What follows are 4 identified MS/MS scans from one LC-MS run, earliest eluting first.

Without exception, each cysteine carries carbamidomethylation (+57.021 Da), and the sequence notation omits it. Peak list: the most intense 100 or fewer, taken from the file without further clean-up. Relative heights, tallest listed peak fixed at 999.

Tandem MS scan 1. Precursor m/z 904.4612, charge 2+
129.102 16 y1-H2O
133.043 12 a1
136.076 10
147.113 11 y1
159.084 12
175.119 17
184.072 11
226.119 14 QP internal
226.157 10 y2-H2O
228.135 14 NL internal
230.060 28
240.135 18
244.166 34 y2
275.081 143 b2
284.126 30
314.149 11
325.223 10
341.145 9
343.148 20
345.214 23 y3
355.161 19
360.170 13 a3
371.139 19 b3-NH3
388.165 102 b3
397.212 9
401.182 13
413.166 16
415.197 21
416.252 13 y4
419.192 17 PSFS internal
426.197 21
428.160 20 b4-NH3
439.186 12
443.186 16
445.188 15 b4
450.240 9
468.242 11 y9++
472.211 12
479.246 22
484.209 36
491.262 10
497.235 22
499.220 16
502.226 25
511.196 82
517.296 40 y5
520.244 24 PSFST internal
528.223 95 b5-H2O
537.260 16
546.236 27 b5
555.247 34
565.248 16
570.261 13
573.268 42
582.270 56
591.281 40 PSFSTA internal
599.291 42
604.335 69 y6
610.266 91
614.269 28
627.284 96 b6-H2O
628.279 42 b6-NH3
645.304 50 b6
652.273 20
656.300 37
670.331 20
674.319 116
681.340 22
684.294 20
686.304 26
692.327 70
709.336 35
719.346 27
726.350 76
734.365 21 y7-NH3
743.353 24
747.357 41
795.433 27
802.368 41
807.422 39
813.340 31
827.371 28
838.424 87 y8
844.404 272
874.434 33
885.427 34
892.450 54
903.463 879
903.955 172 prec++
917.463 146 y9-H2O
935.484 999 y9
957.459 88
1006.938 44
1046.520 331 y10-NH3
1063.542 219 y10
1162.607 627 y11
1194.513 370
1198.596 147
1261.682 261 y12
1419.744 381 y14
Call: CNLGTVVQPSFSTATPK at M+1 (prob. 0.99)
Elemental formula: C78H127N21O26S
Monoisotopic mass: 1805.8982 Da
Order not shown by the fragments: C1-N2, S10-F11

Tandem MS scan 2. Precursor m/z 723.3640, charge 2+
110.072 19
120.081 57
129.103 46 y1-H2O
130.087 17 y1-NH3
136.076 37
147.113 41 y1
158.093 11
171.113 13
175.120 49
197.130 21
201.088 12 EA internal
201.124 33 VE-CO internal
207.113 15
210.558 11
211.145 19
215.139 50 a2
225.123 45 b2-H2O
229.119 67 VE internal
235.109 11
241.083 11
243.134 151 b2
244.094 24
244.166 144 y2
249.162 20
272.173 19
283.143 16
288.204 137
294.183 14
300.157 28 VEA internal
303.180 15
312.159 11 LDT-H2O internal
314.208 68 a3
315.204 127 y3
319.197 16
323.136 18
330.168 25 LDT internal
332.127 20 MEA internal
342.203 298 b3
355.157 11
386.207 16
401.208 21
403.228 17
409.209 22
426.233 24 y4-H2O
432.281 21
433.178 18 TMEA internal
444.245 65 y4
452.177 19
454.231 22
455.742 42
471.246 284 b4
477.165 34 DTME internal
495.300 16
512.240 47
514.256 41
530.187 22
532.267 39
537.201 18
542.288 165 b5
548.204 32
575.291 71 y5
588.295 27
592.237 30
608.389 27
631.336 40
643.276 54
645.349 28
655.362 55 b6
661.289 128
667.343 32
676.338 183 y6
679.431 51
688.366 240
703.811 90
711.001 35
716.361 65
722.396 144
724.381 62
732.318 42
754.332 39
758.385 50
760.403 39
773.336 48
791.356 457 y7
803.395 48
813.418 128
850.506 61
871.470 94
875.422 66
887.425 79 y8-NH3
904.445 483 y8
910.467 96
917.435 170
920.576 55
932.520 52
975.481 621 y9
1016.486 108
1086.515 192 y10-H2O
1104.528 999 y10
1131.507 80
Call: [+27.9949]-TLVEALDTMEAPK (prob. 0.90)
Elemental formula: C62H104N14O23S
Monoisotopic mass: 1444.7119 Da
Source protein: Elongation factor 1-alpha (BN1205_013060, A0A0F7US18)
Order not shown by the fragments: T1-L2

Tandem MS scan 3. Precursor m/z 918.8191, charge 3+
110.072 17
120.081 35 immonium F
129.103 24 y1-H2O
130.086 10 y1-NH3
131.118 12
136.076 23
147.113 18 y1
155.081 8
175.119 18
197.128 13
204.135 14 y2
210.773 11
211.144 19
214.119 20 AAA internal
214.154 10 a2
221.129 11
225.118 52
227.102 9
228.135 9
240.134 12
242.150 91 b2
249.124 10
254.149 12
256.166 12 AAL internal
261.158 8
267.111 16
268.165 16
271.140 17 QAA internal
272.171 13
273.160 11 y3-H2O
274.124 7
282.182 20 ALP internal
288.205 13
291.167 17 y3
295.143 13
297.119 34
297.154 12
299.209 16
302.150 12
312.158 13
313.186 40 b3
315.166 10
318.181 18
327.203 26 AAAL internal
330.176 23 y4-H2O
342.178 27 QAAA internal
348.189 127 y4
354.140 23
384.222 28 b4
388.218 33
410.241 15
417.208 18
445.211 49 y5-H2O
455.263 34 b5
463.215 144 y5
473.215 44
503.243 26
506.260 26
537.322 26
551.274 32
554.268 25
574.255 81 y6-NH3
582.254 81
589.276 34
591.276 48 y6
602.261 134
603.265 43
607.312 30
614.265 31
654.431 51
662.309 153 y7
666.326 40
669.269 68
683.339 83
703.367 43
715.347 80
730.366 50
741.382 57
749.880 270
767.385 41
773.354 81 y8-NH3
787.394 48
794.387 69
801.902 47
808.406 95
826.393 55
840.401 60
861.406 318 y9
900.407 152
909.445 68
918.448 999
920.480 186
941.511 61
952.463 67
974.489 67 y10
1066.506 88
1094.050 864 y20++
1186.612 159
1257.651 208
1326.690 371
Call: IQAAALPLIFDRDENLIAQAQN[+0.9840]GSGK (prob. 0.99)
Elemental formula: C120H196N34O40
Monoisotopic mass: 2753.4348 Da
Source protein: RNA helicase (BN1205_051370, B6KQ13)
Order not shown by the fragments: I1-Q2, P7-L16, A18-Q19

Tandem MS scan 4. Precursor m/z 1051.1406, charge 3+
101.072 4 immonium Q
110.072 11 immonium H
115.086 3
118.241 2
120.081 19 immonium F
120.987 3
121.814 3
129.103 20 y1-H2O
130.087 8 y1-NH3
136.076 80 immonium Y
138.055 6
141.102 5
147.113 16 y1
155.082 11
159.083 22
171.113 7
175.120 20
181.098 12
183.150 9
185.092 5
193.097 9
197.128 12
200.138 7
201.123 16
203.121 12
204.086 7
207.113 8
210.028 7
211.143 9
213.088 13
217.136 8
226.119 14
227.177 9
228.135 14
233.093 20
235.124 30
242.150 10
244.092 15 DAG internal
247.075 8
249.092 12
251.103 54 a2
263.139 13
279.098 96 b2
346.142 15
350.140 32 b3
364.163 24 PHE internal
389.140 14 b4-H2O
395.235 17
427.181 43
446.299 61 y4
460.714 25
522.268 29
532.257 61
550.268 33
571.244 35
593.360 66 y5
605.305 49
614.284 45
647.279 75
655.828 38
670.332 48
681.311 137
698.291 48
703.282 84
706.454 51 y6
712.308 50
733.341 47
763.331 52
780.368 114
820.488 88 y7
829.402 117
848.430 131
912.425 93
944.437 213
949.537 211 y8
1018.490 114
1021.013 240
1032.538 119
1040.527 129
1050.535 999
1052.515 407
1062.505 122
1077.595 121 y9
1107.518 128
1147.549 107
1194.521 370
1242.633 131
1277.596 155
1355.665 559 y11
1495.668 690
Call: YDAGDSEDPHESVMVYDYQENLFSLVK at M+1 (prob. 0.90)
Elemental formula: C139H200N32O50S
Monoisotopic mass: 3149.3812 Da
Source protein: Kelch motif domain-containing protein (BN1205_059110, A0A0F7UUP1)
Order not shown by the fragments: Y1-D2, G4-Y16, D17-Y18, S24-V26

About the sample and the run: The study's record names Homo sapiens and Toxoplasma gondii RH. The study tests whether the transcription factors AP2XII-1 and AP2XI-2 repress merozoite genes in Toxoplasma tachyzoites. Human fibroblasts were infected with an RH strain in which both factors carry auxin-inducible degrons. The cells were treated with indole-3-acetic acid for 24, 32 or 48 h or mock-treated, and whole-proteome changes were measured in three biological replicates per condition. Sample details: strain: RH AP2XII-1 mAID / AP2XI-2 mAID; material: infected human foreskin fibroblast cells; genotype: AP2XII-1 and AP2XI-2 conditional double knockdown (auxin-inducible degron); treatment: indole-3-acetic acid (AP2 depletion); time: 48 h; medium: DMEM with 10% fetal bovine serum. Proteins were proteolysed with trypsin. Spectra were acquired on Q Exactive HF.